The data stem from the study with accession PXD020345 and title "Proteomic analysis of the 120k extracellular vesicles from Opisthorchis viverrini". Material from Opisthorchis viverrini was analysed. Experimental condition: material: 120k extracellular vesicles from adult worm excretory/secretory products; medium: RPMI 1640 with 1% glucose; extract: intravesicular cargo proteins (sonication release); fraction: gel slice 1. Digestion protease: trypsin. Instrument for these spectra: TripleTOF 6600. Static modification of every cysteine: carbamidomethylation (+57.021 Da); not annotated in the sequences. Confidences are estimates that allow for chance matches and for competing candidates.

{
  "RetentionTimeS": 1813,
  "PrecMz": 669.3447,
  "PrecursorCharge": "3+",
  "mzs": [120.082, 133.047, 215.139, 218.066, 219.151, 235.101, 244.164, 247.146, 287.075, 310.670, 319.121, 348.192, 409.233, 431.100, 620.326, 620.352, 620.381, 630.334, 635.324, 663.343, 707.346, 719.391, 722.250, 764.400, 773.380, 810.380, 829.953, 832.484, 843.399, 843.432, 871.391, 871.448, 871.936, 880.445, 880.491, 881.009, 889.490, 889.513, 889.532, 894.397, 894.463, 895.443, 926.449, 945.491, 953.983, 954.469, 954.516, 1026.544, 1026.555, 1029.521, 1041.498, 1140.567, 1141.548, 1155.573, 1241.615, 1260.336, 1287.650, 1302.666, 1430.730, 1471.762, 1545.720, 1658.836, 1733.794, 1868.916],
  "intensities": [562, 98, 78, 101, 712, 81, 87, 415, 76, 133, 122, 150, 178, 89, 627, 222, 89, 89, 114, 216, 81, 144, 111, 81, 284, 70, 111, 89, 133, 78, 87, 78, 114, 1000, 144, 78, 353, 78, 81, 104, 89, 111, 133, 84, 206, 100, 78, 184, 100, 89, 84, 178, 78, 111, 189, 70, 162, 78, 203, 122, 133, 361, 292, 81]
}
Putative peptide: VFTLDQFEHGLVPNPHR 0.99
Modified residues: none | Calculated mass: 2005.0170 Da | Precursor mass error: -2.4 ppm | Share of listed intensity explained: 64% | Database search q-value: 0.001 | Order taken from the database: P13-N14, P15-R17
Peak annotations: 880.45: y15²⁺ | 219.15: a2 | 620.33: y5 | 120.08: immonium F | 247.15: b2 | 1658.84: y14 | 889.49: y8 | 773.38: y13²⁺ | 663.34: prec-H2O³⁺ | 953.98: y16²⁺ | 1430.73: y12 | 409.23: y3 | 1287.65: b11 | 348.19: b3 | 719.39: y6 | 310.67: y5²⁺ | 1545.72: y13 | 635.32: b11-H2O²⁺ | 871.94: y15-NH3²⁺ | 1155.57: y10 | 954.47: y16²⁺+i | 1026.56: y9 | 832.48: y7 | 945.49: y16-NH3²⁺ | 764.40: y13-H2O²⁺ | 707.35: y12-NH3²⁺ | 215.14: int. TL | 871.45: y15-H2O²⁺ | 1302.67: y11